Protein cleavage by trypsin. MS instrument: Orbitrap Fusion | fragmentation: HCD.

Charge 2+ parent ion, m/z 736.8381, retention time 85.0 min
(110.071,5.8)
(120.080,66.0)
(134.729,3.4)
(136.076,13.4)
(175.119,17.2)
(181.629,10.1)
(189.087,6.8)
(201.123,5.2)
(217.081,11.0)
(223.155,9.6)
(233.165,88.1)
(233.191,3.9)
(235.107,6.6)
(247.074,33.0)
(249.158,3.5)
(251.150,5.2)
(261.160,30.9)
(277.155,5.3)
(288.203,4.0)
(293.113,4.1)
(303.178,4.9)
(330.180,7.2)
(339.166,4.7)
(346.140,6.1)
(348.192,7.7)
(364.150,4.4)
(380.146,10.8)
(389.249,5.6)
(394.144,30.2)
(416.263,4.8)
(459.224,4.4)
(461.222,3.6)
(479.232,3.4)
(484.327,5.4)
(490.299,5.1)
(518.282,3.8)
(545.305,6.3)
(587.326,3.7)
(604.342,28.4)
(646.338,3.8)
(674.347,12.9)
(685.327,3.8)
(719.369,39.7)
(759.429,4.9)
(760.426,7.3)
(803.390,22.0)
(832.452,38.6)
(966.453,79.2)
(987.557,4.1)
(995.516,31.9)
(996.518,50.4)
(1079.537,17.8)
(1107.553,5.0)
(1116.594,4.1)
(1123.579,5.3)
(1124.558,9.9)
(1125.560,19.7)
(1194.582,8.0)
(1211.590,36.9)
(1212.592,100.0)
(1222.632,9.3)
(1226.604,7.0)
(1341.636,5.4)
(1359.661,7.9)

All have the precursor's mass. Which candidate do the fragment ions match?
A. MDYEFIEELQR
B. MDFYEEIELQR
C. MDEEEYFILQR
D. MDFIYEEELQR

Selected: D, MDFIYEEELQR. The b and y ions that match come to 8 for A, 9 for B, 6 for C and 12 for D.

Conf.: 0.99
Fragment assignments: 175.119 [y1+], 303.178 [y2+], 416.263 [y3+], 545.305 [y4+], 674.347 [y5+], 803.390 [y6+], 966.453 [y7+], 1079.537 [y8+], 1226.604 [y9+], 1341.636 [y10+], 247.074 [b2+], 394.144 [b3+], 120.080 [immonium F], 136.076 [immonium Y]
Further peaks fit a co-eluting peptide: LFSEYLDNTTIR, charge 2, m/z 736.37; its peaks: 261.160 [b2+], 288.203 [y2+], 348.192 [b3+], 389.249 [y3+], 490.299 [y4+], 604.342 [y5+], 719.369 [y6+], 832.452 [y7+], 995.516 [y8+], 1124.558 [y9+], 1211.590 [y10+]